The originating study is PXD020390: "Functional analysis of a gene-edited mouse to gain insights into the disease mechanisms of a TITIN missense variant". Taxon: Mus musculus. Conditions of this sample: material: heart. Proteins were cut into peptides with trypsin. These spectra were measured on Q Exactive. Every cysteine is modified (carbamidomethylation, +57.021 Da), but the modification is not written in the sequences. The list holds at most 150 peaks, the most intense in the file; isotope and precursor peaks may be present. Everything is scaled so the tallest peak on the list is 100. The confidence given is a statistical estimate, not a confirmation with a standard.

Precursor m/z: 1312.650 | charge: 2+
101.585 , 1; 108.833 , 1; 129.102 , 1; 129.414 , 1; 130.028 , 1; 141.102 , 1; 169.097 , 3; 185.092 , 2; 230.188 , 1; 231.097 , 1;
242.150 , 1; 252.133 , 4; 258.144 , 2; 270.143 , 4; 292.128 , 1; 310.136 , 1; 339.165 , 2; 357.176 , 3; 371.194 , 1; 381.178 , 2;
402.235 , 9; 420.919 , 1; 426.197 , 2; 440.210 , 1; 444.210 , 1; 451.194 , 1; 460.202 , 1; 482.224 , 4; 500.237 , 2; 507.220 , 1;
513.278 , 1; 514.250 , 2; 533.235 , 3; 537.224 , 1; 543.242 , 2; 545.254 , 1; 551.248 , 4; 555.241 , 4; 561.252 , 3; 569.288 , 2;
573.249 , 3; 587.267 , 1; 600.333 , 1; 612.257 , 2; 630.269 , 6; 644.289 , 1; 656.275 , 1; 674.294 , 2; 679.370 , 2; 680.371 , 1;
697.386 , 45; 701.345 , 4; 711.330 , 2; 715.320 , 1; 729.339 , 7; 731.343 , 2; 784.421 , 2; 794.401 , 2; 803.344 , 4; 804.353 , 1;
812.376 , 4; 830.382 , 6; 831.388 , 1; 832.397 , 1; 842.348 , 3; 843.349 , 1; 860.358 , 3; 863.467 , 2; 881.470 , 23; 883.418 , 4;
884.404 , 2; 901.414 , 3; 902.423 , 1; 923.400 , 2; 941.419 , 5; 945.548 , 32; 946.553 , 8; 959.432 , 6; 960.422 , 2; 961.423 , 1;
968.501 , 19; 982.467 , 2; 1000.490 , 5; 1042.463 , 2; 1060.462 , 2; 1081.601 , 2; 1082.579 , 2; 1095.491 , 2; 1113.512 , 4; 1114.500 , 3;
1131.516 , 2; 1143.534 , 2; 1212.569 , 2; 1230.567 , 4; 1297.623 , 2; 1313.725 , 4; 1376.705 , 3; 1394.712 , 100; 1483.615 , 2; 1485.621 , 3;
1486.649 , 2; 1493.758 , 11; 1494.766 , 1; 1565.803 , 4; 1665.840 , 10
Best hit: ETPATSSEGVTAVPSEISPSPPTPASK (0.99)
Formula: C112H182N28O44; Protein match: Nascent polypeptide-associated complex subunit alpha, muscle-specific form (Naca, P70670); Position in protein: 1238-1264; Precursor neutral mass: 2623.285 Da
Peak identities: y1-H2O = 129.102, internal PA-CO = 141.102, internal PA = 169.097, internal PS = 185.092, b2 = 231.097, internal TPA-H2O = 252.133, internal GVT = 258.144, internal TPA = 270.143, b3-H2O = 310.136, internal PATS = 357.176, internal TPAT = 371.194, b4-H2O = 381.178, y4 = 402.235, internal PATSS = 444.210, b5-H2O = 482.224, b5 = 500.237, internal PSEIS = 514.250, internal PATSSE = 573.249, b6 = 587.267, y6 = 600.333, b7-H2O = 656.275, b7 = 674.294, y7-H2O = 679.370, y7-H2O iso1 = 680.371, y7 = 697.386, y8 = 784.421, b8 = 803.344, b8 iso1 = 804.353, b9-H2O = 842.348, b9-H2O iso1 = 843.349, b9 = 860.358, y9-H2O = 863.467, y9 = 881.470, b10-H2O = 941.419, b10 = 959.432, y10 = 968.501, b11-H2O = 1042.463, b11 = 1060.462, y11 = 1081.601, b12-H2O = 1113.512, b12 = 1131.516, b13-H2O = 1212.569, b13 = 1230.567, y14-H2O = 1376.705, y14 = 1394.712, y15 = 1493.758, y15 iso1 = 1494.766, y17 = 1665.840